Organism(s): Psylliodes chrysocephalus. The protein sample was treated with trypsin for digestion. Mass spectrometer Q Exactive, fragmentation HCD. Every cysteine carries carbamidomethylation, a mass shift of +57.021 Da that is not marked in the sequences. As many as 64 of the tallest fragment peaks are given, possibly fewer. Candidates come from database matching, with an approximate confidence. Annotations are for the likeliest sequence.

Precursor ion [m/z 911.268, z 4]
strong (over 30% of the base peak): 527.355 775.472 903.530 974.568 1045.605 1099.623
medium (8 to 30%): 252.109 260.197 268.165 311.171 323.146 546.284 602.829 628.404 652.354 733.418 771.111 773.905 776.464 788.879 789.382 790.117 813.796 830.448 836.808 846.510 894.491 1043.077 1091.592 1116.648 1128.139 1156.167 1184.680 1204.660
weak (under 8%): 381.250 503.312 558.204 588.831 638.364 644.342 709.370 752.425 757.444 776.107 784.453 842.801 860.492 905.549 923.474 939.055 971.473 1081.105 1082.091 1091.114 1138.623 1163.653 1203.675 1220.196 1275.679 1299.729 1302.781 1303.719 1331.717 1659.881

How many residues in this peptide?
The peptide is 36 residues long.

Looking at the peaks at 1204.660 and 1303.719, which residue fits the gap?
Between the peaks lies a gap of 99.059, matching valine (V), for which the residue mass is 99.068.

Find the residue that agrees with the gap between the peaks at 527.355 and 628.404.
The distance between the peaks is 101.049, which fits the residue mass of threonine (T), 101.048.

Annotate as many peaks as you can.
260.197 (y2), 527.355 (y5), 628.404 (y6), 775.472 (y7), 846.510 (y8), 903.530 (y9), 974.568 (y10), 1045.605 (y11), 1116.648 (y12), 1203.675 (y13), 252.109 (b2), 323.146 (b3), 923.474 (b8), 546.284 (b10(2+)), 1204.660 (b11), 602.829 (b11(2+)), 1303.719 (b12), 652.354 (b12(2+)), 773.905 (b14(2+)), 1659.881 (b15), 830.448 (b15(2+)), 894.491 (b16(2+)), 1043.077 (b19(2+)), 1099.623 (b20(2+)), 733.418 (b20(3+)), 1156.167 (b21(2+)), 771.111 (b21(3+)), 1184.680 (b22(2+)), 790.117 (b22(3+)), 1220.196 (b23(2+)), 813.796 (b23(3+)), 842.801 (b24(3+)), 1091.114 (b20-NH3(2+)), 268.165 (internal PAV), 381.250 (internal PAIV)

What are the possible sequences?
NHAPIKDFPAIVNEIKPSILIGASAAAGAFTPAVLK (confidence 0.99)

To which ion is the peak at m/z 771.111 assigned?
mz=771.111; ion=b21(3+); description=the first 21 residues (NHAPIKDFPAIVNEIKPSILI), charge 3+

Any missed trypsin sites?
1 altogether: after K6.